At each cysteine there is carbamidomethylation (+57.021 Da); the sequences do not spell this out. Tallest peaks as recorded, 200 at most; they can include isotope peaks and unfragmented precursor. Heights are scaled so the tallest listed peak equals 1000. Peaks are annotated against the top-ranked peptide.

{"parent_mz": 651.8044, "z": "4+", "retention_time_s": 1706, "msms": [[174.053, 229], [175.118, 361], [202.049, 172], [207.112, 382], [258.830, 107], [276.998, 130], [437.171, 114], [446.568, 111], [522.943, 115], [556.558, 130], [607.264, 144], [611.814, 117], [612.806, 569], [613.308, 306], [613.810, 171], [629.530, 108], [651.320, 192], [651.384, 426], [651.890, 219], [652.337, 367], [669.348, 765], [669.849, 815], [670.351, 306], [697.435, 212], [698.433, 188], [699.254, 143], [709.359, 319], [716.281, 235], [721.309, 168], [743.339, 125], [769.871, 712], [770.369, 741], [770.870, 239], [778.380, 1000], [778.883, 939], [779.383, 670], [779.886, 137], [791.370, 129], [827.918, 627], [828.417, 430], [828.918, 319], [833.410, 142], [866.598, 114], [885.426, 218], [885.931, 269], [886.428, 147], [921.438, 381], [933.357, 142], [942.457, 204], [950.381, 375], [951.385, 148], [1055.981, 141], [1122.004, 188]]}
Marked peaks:
ion	m/z
y1 +R	175.118
y5	709.359
y7 +PD	921.438
y9++ +FR	612.806
y10++ +L	669.348
y10+++	446.568
y11++ +W[Dioxidation]	778.380
y12++ +V	827.918
y13++ +D	885.426
y14++ +N	942.457
b5	607.264
b6 +N	721.309
b8 +ND	950.381
y11-NH3++	769.871
b8-NH3	933.357
a2	207.112
y9++ M+1	613.308
y9++ M+2	613.810
y10++ M+1	669.849
y10++ M+2	670.351
y11-NH3++ M+1	770.369
y11-NH3++ M+2	770.870
y11++ M+1	778.883
y11++ M+2	779.383
y11++ M+3	779.886
y12++ M+1	828.417
y12++ M+2	828.918
y13++ M+1	885.931
y13++ M+2	886.428
b8 M+1	951.385
Ranking: {"AYKDENNDVW[Dioxidation]LFRPDENYKR": "good"}
Modified residues: dioxidation on W10
Precursor mass error: -6.0 ppm
Intensity explained: 75%
Bond coverage: 10 of 19
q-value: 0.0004
Species: Flavobacterium johnsoniae
Neutral mass: 2603.188 Da

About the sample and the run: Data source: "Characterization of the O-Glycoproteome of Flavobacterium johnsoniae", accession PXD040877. The analysed material came from Flavobacterium johnsoniae UW101. The sample: strain: UW101; material: soluble fraction; extract: SDS-PAGE gel bands, trypsin digest. Protein cleavage by trypsin. The data come from Orbitrap Fusion Lumos.